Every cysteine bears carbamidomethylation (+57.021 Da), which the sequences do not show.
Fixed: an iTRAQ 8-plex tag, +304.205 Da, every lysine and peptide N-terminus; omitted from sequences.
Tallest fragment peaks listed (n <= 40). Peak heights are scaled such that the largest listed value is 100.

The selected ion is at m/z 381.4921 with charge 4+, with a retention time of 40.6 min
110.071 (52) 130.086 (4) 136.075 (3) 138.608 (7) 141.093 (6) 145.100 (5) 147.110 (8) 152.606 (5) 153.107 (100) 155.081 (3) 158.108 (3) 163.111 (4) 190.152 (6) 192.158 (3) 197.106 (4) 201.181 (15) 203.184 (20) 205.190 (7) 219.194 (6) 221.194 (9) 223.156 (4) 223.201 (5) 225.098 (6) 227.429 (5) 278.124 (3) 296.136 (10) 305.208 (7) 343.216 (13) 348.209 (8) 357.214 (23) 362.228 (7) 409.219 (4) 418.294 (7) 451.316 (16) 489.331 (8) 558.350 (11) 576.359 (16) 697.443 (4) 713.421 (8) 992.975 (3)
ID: LASHIFVK
Confidence: 99%
Mods: only the fixed ones | Calculated mass: 1521.9493 Da | Share of listed intensity explained: 39% | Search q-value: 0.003
Assignments: imm H at 110.071, int ASH-H2O at 278.124, int ASH at 296.136, whole tag at 305.208, b4-H2O++ at 348.209, b4++ at 357.214, int ASHI at 409.219, b1 at 418.294, y1 at 451.316, b2 at 489.331, b3-H2O at 558.350, b3 at 576.359, b4 at 713.421

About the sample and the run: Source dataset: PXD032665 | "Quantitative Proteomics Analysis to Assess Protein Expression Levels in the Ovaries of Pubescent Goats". The sample material stems from Capra hircus. Sample conditions: strain: Anhui white goat; material: ovary; itraq mix: prepubertal and pubertal ovaries. Digestion of the proteins employed trypsin. What were the spectra measured on? Q Exactive HF.